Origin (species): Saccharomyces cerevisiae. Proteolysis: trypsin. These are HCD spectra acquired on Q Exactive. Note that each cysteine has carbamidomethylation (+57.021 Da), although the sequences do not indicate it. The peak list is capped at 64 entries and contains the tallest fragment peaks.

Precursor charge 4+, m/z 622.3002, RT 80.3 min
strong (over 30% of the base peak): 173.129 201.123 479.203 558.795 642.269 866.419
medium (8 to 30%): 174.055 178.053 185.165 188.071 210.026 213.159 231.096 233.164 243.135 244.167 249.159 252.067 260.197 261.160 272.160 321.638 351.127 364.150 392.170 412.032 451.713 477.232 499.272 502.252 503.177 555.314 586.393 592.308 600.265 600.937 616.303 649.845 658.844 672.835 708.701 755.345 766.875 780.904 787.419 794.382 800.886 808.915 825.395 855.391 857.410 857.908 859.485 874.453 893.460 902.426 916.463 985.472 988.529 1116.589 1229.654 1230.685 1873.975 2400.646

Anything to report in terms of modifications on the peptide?
Nope.

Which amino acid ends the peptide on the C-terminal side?
The residue is arginine (R).

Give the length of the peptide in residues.
23 residues long.

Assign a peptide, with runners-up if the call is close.
#1 SIAAGEHHSLILSQDGDLYSCGR [very high, 99%]

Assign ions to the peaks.
173.13 = a2; 201.12 = b2; 231.10 = y4-H2O(2+); 244.17 = a3; 272.16 = b3; 321.64 = y5(2+); 392.17 = y3; 479.20 = y4; 502.25 = b10(2+); 558.80 = b11(2+); 642.27 = y5; 649.85 = b13-H2O(2+); 658.84 = b13(2+); 755.35 = y6; 808.92 = b16(2+); 857.41 = b17-H2O(2+); 857.91 = b17-NH3(2+); 866.42 = b17(2+); 902.43 = y16-NH3(2+); 985.47 = b10-H2O; 1116.59 = b11; 1229.65 = b12